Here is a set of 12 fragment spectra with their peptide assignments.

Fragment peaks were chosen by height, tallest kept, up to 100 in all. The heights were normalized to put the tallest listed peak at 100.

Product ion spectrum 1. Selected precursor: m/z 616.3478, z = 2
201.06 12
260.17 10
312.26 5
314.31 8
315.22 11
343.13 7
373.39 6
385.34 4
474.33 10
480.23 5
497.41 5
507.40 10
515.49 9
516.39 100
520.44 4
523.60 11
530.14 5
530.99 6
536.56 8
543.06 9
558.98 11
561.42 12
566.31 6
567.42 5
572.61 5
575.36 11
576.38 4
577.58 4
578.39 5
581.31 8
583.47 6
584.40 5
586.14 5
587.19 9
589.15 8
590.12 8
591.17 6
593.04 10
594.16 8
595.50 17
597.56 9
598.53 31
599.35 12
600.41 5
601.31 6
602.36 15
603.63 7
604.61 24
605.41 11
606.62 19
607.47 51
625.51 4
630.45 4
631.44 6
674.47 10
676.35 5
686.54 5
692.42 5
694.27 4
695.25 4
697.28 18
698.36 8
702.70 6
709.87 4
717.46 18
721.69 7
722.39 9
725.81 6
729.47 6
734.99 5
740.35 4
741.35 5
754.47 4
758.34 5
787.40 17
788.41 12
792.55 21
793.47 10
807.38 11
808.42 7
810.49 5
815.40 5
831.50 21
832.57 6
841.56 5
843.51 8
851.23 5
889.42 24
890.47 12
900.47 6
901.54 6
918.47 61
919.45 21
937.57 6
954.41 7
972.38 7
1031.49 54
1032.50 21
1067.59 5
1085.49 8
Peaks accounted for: 260.17 is y2+ +LK | 474.33 is y4+ +TI | 602.36 is y6+ +GA | 717.46 is y7+ +D | 831.50 is y8+ +N | 918.47 is y9+ +S | 1031.49 is y10+ +I | 516.39 is y10++ | 201.06 is b2+ +SI | 314.31 is b3+ +I | 758.34 is b8+ | 972.38 is b10+ +TI | 1085.49 is b11+ +L | 900.47 is y9-H2O+ | 901.54 is y9-NH3+ | 740.35 is b8-H2O+ | 741.35 is b8-NH3+ | 954.41 is b10-H2O+ | 1067.59 is b11-H2O+ | 607.47 is precursor-H2O++ | 832.57 is y8+ isotope | 919.45 is y9+ isotope | 1032.50 is y10+ isotope
Putative peptide: SIISNDGATILK
How sure: very high
Runners-up: none found

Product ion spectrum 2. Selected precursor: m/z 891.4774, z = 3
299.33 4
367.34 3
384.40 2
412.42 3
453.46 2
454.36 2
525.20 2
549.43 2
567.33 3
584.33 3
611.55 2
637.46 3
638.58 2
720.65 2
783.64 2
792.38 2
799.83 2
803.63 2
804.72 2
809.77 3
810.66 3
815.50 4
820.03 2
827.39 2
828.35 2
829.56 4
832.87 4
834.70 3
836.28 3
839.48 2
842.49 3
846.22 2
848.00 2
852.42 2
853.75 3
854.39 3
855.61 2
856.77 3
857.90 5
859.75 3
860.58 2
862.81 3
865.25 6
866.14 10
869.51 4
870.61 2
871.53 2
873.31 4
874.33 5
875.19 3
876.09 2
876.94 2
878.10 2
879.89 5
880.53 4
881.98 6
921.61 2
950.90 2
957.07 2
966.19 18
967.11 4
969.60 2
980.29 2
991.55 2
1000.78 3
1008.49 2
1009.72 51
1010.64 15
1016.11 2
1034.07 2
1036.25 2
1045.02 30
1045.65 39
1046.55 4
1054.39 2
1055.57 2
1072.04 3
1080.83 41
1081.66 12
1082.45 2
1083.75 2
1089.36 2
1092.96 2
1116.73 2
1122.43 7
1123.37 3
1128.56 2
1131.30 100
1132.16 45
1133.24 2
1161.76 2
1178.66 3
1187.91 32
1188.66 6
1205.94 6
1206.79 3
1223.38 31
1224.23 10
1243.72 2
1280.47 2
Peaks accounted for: 829.56 is y7+ | 866.14 is y15++ | 966.19 is y17++ +EA | 1009.72 is y18++ +S | 1045.02 is y19++ +A | 1080.83 is y20++ +A | 1131.30 is y21++ +T | 1187.91 is y22++ +I | 1223.38 is y23++ +A | 299.33 is b3+ +INA | 412.42 is b4+ +I | 584.33 is b6+ +TA | 567.33 is b6-NH3+ | 637.46 is b7-H2O+ | 854.39 is b9-NH3+
Putative peptide: INAITAASEATC[Carbamidomethyl]LILSVDETIKNPK
How sure: very high
Runners-up: none found

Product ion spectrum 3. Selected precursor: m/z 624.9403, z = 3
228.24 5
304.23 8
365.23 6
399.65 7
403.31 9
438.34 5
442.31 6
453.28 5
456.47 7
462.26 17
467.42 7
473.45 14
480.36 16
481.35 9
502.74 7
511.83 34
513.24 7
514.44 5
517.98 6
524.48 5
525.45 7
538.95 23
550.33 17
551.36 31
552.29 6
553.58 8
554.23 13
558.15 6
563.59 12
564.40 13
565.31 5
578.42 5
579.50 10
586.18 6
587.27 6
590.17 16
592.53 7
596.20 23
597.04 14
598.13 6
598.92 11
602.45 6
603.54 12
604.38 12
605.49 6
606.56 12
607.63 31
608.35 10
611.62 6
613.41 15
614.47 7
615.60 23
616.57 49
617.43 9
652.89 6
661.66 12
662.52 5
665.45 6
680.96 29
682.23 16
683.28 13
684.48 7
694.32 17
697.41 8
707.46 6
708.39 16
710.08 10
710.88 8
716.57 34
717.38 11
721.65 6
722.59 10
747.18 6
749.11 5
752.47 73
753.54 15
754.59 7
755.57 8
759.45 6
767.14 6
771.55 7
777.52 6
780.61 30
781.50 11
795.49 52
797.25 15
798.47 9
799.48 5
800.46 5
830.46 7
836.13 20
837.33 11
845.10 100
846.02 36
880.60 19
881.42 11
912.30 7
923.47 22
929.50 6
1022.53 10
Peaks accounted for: 365.23 is y3+ +AM[Oxidation]K | 480.36 is y4+ +D | 551.36 is y5+ +A | 682.23 is y6+ +M | 797.25 is y7+ +D | 912.30 is y8+ +D | 616.57 is y10++ +RY | 680.96 is y11++ +E | 716.57 is y12++ +A | 780.61 is y13++ +Q | 845.10 is y14++ +E | 880.60 is y15++ +A | 442.31 is b4+ | 513.24 is b5+ +A | 538.95 is b9++ | 596.20 is b10++ +D | 697.41 is b12++ +MA | 462.26 is y4-H2O+ | 552.29 is y5+ isotope
Putative peptide: LAEQAERYDDMADAM[Oxidation]K
How sure: very high
Runners-up: none found

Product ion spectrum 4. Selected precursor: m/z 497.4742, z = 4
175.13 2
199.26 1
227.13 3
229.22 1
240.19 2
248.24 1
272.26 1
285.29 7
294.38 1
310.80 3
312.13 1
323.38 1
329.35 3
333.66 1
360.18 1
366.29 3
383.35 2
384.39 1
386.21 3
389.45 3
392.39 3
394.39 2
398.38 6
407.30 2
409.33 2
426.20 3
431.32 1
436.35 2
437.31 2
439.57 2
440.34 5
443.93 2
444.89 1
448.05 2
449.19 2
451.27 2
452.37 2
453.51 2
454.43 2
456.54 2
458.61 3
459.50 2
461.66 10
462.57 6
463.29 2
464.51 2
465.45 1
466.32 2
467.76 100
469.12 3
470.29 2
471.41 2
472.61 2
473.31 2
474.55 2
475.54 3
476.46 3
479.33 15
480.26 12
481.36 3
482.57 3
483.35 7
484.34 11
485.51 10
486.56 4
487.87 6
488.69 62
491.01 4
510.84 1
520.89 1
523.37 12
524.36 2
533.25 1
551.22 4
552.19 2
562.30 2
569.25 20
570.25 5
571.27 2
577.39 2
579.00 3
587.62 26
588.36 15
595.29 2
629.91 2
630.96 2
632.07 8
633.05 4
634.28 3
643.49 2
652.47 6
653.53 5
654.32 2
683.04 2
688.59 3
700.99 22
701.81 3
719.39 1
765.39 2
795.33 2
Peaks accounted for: 523.37 is y8++ | 587.62 is y9++ +E | 700.99 is y11++ +PE | 467.76 is y11+++ | 461.66 is y11-H2O+++ | 569.25 is b5-H2O+
Putative peptide: EKEAEPEEEEEEEKPR
How sure: very high
Runners-up: none found

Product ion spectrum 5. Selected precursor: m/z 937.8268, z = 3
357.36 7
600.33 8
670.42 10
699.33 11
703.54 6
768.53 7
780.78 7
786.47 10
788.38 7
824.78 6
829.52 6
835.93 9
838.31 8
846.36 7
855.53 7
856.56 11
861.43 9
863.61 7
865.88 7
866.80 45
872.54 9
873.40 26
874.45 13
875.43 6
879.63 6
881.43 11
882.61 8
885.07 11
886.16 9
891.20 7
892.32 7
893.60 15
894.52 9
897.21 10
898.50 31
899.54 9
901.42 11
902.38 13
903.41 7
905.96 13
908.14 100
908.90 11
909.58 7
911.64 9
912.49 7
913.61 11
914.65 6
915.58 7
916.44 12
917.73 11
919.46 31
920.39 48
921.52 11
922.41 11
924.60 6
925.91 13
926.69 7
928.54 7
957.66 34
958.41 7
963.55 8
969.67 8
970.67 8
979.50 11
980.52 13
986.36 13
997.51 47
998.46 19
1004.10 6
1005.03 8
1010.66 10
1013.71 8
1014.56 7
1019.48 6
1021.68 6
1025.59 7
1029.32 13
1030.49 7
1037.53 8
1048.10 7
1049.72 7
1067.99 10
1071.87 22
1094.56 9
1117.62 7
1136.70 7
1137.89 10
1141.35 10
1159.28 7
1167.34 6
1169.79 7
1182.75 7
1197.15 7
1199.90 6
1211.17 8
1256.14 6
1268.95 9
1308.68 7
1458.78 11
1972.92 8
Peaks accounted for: 357.36 is y3+ +PLK | 600.33 is y5+ +DQ | 699.33 is y6+ +V | 786.47 is y7+ +S | 873.40 is y8+ +S | 986.36 is y9+ +L | 908.14 is y16++ | 957.66 is y17++ +V | 1071.87 is y19++ +DL | 670.42 is b6+ | 898.50 is b8+ +DL | 997.51 is b9+ +V | 1094.56 is b10+ +P | 1308.68 is b12+ +TL | 913.61 is b16++ | 855.53 is y8-H2O+ | 881.43 is b8-NH3+ | 979.50 is b9-H2O+ | 980.52 is b9-NH3+ | 1048.10 is b19-H2O++ | 874.45 is y8+ isotope | 899.54 is b8+ isotope | 998.46 is b9+ isotope
Putative peptide: NLTDLIDLVPTLC[Carbamidomethyl]EDLLSSVDQPLK
How sure: very high
Runners-up: none found

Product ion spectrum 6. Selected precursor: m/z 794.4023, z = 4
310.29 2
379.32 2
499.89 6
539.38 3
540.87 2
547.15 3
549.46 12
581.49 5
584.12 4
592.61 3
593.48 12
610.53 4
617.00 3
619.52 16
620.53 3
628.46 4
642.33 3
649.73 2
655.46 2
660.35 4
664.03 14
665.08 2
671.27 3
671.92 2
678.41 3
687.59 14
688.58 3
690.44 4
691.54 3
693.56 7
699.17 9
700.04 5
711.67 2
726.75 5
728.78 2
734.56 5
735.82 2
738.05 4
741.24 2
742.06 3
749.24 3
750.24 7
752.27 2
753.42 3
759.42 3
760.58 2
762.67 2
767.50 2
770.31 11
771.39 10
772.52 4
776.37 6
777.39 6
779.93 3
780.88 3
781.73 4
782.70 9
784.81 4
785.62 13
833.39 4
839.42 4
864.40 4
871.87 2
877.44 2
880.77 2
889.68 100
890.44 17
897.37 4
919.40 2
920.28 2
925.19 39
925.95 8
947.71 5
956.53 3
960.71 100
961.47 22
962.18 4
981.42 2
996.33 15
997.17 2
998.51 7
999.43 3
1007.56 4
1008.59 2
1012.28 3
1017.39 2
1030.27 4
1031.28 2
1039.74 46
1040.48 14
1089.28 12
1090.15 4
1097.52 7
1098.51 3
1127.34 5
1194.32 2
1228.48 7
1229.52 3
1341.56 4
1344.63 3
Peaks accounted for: 889.68 is y18++ | 593.48 is y18+++ | 925.19 is y19++ +A | 960.71 is y20++ +A | 996.33 is y21++ +A | 1089.28 is y23++ +VS | 547.15 is b5+ | 660.35 is b6+ +L | 998.51 is b9+ +QPL | 664.03 is b13++ | 770.31 is b7-H2O+ | 549.46 is y10++ or b10++ | 699.17 is y13++ or b14++ | 1039.74 is y22++ or b22++ | 999.43 is b9+ isotope
Putative peptide: TDNSELQPLVSAAAPAAAAVVTQDDHGSPTIK
How sure: high
Runners-up: none found

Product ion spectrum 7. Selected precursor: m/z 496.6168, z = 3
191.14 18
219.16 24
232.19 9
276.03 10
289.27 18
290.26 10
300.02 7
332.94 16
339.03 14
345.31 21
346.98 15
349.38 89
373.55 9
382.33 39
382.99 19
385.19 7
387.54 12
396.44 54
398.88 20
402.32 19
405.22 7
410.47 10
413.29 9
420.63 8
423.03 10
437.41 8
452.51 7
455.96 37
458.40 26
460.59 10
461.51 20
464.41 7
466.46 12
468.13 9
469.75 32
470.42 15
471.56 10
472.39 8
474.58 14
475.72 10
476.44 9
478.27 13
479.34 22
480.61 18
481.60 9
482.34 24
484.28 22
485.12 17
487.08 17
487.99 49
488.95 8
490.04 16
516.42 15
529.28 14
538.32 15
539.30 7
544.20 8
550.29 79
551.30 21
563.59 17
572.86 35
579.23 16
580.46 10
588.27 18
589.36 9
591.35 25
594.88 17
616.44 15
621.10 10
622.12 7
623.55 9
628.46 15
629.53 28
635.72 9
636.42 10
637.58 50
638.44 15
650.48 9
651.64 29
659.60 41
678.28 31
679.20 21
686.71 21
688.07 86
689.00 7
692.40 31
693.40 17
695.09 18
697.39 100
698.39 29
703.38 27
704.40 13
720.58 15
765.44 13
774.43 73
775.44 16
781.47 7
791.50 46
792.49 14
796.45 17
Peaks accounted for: 289.27 is y3+ +AAK | 550.29 is y6+ +GGF | 697.39 is y7+ +F | 349.38 is y7++ | 796.45 is y8+ +V | 398.88 is y8++ | 659.60 is y13++ | 688.07 is y14++ +G | 579.23 is b6+ | 692.40 is b7+ +L | 346.98 is b7++ | 791.50 is b8+ +V | 396.44 is b8++ | 469.75 is b9++ +F | 551.30 is y6+ isotope | 693.40 is b7+ isotope | 698.39 is y7+ isotope | 792.49 is b8+ isotope
Putative peptide: LGAIHSLVFGGFAAK
How sure: very high
Runners-up: none found

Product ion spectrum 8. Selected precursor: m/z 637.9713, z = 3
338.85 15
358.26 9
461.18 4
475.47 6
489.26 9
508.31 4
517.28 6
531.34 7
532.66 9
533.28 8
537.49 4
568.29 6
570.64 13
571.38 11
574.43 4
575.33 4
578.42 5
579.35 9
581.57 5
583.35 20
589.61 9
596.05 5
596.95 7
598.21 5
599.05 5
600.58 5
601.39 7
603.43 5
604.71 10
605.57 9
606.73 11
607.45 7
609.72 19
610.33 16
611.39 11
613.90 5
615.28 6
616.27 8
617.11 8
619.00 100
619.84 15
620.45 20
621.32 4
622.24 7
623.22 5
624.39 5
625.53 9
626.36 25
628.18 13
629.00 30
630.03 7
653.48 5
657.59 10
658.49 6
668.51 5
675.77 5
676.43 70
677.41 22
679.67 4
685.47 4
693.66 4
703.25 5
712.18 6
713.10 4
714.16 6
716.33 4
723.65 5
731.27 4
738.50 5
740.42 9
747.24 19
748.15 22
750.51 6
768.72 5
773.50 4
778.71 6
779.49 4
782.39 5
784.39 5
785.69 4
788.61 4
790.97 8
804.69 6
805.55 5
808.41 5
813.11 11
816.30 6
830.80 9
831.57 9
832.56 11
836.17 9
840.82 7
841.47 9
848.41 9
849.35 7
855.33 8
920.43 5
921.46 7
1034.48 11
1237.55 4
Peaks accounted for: 508.31 is y4+ | 579.35 is y5+ +A | 676.43 is y6+ +P | 338.85 is y6++ | 747.24 is y7+ +A | 848.41 is y8+ +T | 616.27 is b5+ | 532.66 is b8++ +FWD | 583.35 is b9++ +T | 619.00 is b10++ +A | 677.41 is y6+ isotope
Putative peptide: SKRDEFWDTAPAFEGR
How sure: very high
Runners-up: none found

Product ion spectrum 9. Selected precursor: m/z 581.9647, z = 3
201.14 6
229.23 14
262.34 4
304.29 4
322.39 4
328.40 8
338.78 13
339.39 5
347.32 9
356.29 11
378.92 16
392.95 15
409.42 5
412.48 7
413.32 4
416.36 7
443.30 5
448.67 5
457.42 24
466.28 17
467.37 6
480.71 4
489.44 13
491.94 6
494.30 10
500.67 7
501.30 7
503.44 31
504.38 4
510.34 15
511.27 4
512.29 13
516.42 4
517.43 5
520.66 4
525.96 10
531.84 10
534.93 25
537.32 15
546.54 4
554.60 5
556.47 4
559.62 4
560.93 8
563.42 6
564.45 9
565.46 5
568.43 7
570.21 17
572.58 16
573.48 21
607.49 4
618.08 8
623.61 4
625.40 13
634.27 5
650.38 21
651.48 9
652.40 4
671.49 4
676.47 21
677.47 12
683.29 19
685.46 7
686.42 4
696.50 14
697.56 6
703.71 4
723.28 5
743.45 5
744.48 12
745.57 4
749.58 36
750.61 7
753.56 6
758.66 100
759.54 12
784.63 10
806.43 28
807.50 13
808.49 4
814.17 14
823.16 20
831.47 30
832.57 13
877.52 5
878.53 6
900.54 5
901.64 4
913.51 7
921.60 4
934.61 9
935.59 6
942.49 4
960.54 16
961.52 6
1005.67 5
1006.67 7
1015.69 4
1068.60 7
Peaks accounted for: 347.32 is y3+ +SLK | 510.34 is y4+ +Y | 744.48 is y6+ +YA | 831.47 is y7+ +S | 416.36 is y7++ | 960.54 is y8+ +E | 537.32 is y9++ +L | 758.66 is y13++ | 823.16 is y14++ +E | 229.23 is b2+ +VE | 671.49 is b6+ | 784.63 is b7+ +L | 392.95 is b7++ | 913.51 is b8+ +E | 457.42 is b8++ | 564.45 is y5-NH3+ | 749.58 is y13-H2O++ | 573.48 is b10-H2O++ | 201.14 is a2+ | 511.27 is y4+ isotope | 745.57 is y6+ isotope | 832.57 is y7+ isotope | 961.52 is y8+ isotope
Putative peptide: VEAKNELESYAYSLK
How sure: very high
Runners-up: none found

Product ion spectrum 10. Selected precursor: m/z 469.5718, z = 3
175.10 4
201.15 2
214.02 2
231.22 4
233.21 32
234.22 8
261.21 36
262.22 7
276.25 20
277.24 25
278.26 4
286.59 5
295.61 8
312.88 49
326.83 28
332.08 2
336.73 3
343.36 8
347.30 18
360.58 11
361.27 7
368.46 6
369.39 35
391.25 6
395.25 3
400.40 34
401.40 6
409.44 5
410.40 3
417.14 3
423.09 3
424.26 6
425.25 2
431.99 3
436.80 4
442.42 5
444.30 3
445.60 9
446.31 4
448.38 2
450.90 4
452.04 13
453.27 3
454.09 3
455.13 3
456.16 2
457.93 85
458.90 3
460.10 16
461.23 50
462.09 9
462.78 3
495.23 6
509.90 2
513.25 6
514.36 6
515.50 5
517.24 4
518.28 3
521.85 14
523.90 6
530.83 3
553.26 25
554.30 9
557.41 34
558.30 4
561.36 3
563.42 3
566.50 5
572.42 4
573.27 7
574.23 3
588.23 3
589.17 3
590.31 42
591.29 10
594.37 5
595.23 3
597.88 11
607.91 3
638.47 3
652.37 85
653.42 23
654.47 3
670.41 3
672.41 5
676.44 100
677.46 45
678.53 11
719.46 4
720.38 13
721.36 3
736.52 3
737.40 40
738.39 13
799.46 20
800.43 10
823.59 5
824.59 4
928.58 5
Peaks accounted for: 175.10 is y1+ +R | 276.25 is y2+ +T | 347.30 is y3+ +A | 461.23 is y4+ +N | 590.31 is y5+ +E | 295.61 is y5++ | 737.40 is y6+ +F | 369.39 is y6++ | 561.36 is y9++ +REV | 670.41 is b6+ | 530.83 is b9++ +FEN | 444.30 is y4-NH3+ | 720.38 is y6-NH3+ | 424.26 is b4-H2O+ | 553.26 is b5-H2O+ | 652.37 is b6-H2O+ | 326.83 is b6-H2O++ | 799.46 is b7-H2O+ | 400.40 is b7-H2O++ | 521.85 is b9-H2O++ | 557.41 is b10-H2O++ | 462.09 is y4+ isotope | 591.29 is y5+ isotope | 653.42 is b6-H2O+ isotope | 721.36 is y6-NH3+ isotope | 738.39 is y6+ isotope | 800.43 is b7-H2O+ isotope
Putative peptide: EGVREVFENATR
How sure: very high
Runners-up: none found

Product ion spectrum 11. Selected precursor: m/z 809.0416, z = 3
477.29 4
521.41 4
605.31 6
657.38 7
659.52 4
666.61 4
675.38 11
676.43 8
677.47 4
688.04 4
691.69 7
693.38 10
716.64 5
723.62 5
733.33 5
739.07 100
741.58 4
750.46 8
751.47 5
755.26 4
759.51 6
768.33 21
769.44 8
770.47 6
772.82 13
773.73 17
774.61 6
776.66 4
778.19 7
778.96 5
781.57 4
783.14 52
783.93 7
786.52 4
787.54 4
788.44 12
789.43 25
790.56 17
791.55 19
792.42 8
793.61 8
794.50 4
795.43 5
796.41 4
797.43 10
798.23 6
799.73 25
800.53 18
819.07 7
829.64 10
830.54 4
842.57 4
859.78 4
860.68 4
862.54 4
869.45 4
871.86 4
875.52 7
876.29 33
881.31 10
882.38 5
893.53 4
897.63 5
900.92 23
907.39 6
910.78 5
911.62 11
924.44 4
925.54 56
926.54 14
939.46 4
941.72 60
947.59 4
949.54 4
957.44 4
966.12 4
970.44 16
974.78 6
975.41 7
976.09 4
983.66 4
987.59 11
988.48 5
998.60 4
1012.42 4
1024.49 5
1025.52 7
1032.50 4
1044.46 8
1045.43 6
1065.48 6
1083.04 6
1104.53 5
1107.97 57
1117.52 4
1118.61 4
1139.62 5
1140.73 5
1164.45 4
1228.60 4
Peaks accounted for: 477.29 is y4+ | 605.31 is y5+ +Q | 768.33 is y6+ +Y | 881.31 is y7+ +L | 1044.46 is y8+ +Y | 789.43 is b6+ | 772.82 is b12++ | 829.64 is b13++ +L | 675.38 is y10-H2O++ | 769.44 is y6+ isotope | 882.38 is y7+ isotope | 1045.43 is y8+ isotope
Putative peptide: YREVQIPDGC[Carbamidomethyl]YYLYQTDNK
How sure: very high
Runners-up: none found

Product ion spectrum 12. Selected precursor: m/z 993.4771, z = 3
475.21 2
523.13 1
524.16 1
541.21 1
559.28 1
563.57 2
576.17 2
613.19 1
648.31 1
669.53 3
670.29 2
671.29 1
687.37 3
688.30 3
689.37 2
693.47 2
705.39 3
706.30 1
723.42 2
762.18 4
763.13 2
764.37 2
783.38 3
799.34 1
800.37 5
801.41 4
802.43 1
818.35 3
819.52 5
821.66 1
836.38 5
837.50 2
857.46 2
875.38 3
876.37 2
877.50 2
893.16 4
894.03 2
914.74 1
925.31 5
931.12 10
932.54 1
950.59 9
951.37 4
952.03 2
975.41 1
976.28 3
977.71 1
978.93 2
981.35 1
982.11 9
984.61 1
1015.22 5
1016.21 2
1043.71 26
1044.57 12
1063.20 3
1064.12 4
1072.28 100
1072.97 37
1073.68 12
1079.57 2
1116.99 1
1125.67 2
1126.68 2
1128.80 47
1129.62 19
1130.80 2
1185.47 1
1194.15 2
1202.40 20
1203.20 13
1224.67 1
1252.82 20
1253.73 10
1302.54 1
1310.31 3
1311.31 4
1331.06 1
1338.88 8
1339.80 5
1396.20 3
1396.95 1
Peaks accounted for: 764.37 is y6+ | 669.53 is y11++ | 762.18 is y13++ +NA | 1015.22 is y17++ | 1043.71 is y18++ +G | 1072.28 is y19++ +G | 1128.80 is y20++ +L | 1202.40 is y21++ +F | 1252.82 is y22++ +T | 1310.31 is y23++ +D | 931.12 is y25+++ +NG | 475.21 is b5+ | 723.42 is b7+ +TF | 836.38 is b8+ +L | 818.35 is b8-H2O+ | 875.38 is b9-H2O+ | 950.59 is y16++ or b10+ | 837.50 is b8+ isotope | 876.37 is b9-H2O+ isotope
Putative peptide: STNGDTFLGGEDFDNALVTFLANEFKR
How sure: very high
Runners-up: none found

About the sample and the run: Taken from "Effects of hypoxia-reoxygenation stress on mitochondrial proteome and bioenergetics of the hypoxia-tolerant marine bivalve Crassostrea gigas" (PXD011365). The analysed material came from Magallana gigas. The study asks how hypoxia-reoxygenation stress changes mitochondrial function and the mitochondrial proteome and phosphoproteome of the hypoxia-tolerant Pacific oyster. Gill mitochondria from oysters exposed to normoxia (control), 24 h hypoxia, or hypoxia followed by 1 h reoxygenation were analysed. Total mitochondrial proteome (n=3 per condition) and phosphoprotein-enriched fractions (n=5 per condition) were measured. Protein cleavage by trypsin. Fragments were measured at unit resolution, so match them within 0.5 m/z.